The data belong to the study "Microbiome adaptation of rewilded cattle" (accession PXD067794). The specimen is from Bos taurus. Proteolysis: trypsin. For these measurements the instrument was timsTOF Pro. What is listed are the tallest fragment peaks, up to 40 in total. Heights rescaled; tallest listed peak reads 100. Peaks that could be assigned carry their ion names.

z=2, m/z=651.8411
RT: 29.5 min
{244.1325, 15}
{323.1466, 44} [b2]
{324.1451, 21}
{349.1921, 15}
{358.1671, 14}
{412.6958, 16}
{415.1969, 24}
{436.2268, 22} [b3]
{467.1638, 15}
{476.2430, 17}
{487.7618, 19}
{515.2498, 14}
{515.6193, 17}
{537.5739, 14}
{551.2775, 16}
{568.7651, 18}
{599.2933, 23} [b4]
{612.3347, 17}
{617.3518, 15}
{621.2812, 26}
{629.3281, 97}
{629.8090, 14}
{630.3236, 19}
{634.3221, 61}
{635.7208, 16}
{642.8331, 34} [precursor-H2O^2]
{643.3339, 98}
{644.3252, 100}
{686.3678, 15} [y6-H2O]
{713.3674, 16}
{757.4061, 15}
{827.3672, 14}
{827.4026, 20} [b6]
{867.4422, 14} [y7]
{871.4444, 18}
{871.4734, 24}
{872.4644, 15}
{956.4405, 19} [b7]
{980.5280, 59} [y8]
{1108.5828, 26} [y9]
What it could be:
1) [Carbamidomethyl]-HQLYIDETVK [tentative]
2) H[Carbamidomethyl]QLYIDETVK [tentative]
Protein's organism: Bos taurus
Neutral mass: 1301.668 Da